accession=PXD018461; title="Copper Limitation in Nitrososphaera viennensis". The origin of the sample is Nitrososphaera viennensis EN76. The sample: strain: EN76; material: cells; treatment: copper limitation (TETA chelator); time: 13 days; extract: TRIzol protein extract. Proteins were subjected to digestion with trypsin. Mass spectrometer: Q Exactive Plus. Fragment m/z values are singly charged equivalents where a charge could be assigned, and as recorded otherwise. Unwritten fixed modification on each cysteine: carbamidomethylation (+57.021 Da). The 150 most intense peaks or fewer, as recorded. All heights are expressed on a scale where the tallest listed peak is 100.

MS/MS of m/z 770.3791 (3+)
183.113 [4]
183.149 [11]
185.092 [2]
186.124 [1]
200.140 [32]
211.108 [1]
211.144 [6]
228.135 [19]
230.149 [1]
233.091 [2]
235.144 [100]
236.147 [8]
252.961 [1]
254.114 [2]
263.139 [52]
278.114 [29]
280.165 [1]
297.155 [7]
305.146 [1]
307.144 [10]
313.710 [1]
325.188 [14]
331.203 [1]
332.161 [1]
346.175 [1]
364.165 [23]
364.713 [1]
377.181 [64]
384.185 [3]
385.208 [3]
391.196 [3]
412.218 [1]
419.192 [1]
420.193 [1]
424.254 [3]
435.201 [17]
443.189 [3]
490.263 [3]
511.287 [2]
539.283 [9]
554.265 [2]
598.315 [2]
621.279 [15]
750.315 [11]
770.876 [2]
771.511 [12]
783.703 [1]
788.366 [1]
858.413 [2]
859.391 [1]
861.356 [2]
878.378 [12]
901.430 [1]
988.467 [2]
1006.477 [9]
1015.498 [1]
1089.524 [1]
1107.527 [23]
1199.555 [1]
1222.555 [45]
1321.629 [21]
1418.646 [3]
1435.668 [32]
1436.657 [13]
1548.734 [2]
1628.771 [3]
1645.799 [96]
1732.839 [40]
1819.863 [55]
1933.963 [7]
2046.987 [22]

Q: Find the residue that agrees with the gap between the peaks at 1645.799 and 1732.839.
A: The distance between the peaks is 87.040, which fits the residue mass of serine (S), 87.032.

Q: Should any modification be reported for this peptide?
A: None to report.

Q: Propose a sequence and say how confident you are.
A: VYNLSSPINVDTKQEWAGCK - firm, 99%

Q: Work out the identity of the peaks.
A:
- 307.144: y2+
- 364.165: y3+
- 435.201: y4+
- 621.279: y5+
- 750.315: y6+
- 878.378: y7+
- 1006.477: y8+
- 1107.527: y9+
- 554.265: y9++
- 1222.555: y10+
- 1321.629: y11+
- 1435.668: y12+
- 1548.734: y13+
- 1645.799: y14+
- 1732.839: y15+
- 1819.863: y16+
- 2046.987: y18+
- 263.139: b2+
- 377.181: b3+
- 490.263: b4+
- 861.356: y7-NH3+
- 988.467: y8-H2O+
- 1089.524: y9-H2O+
- 1418.646: y12-NH3+
- 1628.771: y14-NH3+
- 858.413: y15-NH3++
- 901.430: y16-H2O++
- 1015.498: y18-NH3++
- 235.144: a2+
- 183.149: int(PI-CO)
- 185.092: int(SP)
- 200.140: int(NL-CO)
- 211.144: int(PI)
- 228.135: int(NL)
- 230.149: int(TK)
- 278.114: int(YN)
- 325.188: int(PIN)
- 385.208: int(LSSP)
- 391.196: int(YNL)
- 412.218: int(SPIN)
- 424.254: int(PINV)
- 539.283: int(PINVD)
- 236.147: a2+ isotope

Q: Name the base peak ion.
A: The m/z 235.144 peak is a2+, meaning the first 2 residues (VY), charge 1+, minus CO.

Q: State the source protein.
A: DUF1802 family protein (NVIE_3025, A0A060HUZ7), residues 130 to 149.